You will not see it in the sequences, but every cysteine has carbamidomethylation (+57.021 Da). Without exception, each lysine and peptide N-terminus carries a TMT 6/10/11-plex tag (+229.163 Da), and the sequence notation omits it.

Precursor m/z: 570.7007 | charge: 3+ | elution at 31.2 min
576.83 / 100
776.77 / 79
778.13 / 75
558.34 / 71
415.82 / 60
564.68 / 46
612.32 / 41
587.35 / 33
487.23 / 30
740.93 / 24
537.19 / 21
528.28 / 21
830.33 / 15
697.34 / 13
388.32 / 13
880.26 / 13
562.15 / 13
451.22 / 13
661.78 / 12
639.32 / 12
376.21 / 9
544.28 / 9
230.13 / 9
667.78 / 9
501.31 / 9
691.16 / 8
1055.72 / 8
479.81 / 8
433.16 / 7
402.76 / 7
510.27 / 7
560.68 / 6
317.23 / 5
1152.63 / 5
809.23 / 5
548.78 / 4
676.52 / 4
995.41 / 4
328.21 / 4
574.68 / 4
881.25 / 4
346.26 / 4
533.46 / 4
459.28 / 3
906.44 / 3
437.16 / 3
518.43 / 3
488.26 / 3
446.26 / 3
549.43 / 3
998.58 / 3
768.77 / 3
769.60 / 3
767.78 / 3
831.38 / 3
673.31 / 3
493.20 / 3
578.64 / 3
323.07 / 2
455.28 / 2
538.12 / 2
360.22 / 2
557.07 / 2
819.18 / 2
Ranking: {"SAVAPPGAPKK": 0.99}
Mods: only the fixed ones
Elemental formula: C70[13C]12H139N16[15N]3O19
Precursor error: -0.3 ppm
Backbone bonds with an ion: 9 of 10
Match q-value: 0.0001
From protein: Eukaryotic peptide chain release factor GTP-binding subunit ERF3A (Gspt1, Q8R050)
Species: Mus musculus
Neutral mass: 1709.080 Da
Peak identities: {"b1": 317.23, "b5++": 328.21, "a2": 360.22, "y1": 376.21, "b2": 388.32, "y3++": 415.82, "y4++": 451.22, "a3": 459.28, "y5++": 479.81, "b3": 487.23, "b3 isotope": 488.26, "y6++": 528.28, "b4": 558.34, "parent-H2O+++": 564.68, "y7++": 576.83, "y8++": 612.32, "y9++": 661.78, "b10++": 667.78, "y10++": 697.34, "y3": 830.33, "y3 isotope": 831.38, "b8": 880.26, "b8 isotope": 881.25, "y6": 1055.72, "y7": 1152.63}

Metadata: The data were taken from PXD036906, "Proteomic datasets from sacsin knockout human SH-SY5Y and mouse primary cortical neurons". The sample derives from Mus musculus. Protein digestion was performed with trypsin. Fragmentation was carried out by CID. Fragment masses are of low resolution, good to about 0.5 m/z.